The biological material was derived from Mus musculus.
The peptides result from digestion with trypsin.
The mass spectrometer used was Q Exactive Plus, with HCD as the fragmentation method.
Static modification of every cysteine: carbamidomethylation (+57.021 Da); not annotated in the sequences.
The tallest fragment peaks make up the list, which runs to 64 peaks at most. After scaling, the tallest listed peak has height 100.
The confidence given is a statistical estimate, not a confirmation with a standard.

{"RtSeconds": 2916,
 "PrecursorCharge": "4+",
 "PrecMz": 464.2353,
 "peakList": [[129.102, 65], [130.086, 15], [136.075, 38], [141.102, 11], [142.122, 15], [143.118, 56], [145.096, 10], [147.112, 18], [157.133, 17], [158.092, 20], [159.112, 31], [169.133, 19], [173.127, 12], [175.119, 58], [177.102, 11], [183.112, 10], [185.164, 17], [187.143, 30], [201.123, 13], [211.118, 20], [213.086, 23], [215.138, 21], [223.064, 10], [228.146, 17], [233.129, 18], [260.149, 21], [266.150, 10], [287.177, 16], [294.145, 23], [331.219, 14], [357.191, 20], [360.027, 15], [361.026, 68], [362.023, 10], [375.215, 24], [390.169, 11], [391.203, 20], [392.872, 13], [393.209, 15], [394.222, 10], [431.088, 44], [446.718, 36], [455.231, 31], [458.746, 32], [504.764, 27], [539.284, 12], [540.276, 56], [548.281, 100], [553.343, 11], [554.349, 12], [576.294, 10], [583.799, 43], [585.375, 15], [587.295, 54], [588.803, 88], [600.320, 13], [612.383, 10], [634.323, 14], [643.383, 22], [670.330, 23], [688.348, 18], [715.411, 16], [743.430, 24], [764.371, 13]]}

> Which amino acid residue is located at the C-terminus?
Arginine [R].

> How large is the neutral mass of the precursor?
Using (m/z − 1.00728) × 4, the mass is 1852.912 Da.

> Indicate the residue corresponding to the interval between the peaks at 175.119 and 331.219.
Delta = 156.100; match: arginine (R) (residue mass 156.101).

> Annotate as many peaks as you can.
175.119,y1
331.219,y2
391.203,y6 2+
455.231,y7 2+
504.764,y8 2+
548.281,y9 2+
583.799,y10 2+
634.323,y11 2+
228.146,b2
375.215,b3
587.295,b5
688.348,b6
158.092,y1-NH3
764.371,y6-NH3
446.718,y7-NH3 2+
211.118,b2-NH3
670.330,b6-H2O

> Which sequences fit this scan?
ARFPDTASVQSSFERR
Certainty: confident, 99%